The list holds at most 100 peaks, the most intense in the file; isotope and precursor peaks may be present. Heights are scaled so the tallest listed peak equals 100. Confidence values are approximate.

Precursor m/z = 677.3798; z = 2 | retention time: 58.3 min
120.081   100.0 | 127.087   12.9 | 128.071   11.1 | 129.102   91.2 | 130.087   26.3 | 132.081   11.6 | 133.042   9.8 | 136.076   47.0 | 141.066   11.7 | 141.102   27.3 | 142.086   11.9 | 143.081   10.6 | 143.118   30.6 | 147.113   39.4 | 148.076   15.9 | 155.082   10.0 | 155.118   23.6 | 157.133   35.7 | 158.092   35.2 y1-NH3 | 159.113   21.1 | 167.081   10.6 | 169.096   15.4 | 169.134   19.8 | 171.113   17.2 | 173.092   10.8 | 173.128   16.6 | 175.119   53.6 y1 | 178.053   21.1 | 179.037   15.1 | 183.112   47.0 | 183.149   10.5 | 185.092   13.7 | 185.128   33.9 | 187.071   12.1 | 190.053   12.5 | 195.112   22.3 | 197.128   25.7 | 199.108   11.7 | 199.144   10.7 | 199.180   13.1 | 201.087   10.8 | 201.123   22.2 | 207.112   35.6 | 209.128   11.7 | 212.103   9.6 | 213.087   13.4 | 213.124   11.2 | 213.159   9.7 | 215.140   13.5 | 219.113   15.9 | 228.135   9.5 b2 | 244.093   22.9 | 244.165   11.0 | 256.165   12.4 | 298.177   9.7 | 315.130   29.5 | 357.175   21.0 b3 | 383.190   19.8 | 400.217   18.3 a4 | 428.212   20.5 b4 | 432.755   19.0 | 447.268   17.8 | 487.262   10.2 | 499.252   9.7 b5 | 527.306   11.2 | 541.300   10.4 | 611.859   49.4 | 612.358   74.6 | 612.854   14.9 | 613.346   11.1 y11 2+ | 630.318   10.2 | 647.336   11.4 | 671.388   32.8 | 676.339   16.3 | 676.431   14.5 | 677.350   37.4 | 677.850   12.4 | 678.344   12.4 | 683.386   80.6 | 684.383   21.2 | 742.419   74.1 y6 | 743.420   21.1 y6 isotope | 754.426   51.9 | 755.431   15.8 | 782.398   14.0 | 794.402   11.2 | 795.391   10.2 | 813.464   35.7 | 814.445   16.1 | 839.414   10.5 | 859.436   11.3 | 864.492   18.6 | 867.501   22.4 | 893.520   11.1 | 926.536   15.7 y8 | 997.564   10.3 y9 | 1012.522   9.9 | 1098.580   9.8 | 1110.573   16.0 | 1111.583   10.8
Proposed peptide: QVEAALQPQTLR
Estimated probability: 90%
Mods: none
Molecular formula: C58H100N18O19
Share of listed intensity explained: 14%
Cleavages seen: 7 of 11
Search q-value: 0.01
Protein match: Serpin A11 (SERPINA11, Q86U17)
Position in protein: 286-297
Protein's organism: Homo sapiens
Order taken from the database: Q7-L11

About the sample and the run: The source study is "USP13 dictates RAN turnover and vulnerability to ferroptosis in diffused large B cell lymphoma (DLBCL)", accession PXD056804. Sample from Homo sapiens. Sample details: strain: HEK293T; material: cells; genotype: USP13 overexpression; medium: DMEM with 10% fetal bovine serum; time: 48 h after transfection. The proteins had been digested by trypsin. The measurements used Q Exactive as the mass spectrometer and HCD for fragmentation.